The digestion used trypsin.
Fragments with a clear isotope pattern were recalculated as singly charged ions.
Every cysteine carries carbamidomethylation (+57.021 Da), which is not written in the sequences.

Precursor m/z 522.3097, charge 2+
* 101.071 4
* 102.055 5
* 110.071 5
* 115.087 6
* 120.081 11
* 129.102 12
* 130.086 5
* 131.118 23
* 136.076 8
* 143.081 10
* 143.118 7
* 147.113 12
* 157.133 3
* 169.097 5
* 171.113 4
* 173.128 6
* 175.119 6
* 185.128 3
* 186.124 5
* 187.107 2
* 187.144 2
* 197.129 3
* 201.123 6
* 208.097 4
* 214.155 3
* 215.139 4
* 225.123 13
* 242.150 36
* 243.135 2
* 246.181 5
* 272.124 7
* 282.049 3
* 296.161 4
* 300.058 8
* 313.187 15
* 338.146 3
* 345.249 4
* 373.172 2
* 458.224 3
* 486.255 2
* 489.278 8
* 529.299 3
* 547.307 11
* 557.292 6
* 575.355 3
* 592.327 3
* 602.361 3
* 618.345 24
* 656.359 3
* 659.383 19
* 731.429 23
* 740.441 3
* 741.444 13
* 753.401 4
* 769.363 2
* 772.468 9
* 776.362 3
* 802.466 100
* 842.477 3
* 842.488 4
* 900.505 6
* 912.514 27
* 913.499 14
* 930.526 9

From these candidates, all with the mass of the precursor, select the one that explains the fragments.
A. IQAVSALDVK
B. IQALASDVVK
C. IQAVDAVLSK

Final answer: B, IQALASDVVK.

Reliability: confident, 99%
Annotated peaks: [(101.071, "Q immonium"), (129.102, "y1-H2O"), (130.086, "y1-NH3"), (147.113, "y1"), (157.133, "AL-CO internal"), (185.128, "AL internal"), (214.155, "a2"), (225.123, "b2-NH3"), (242.150, "b2"), (246.181, "y2"), (296.161, "b3-NH3"), (313.187, "b3"), (345.249, "y3"), (373.172, "ASDV internal"), (529.299, "y5-H2O"), (547.307, "y5"), (618.345, "y6"), (731.429, "y7"), (802.466, "y8"), (912.514, "y9-H2O"), (913.499, "y9-NH3"), (930.526, "y9")]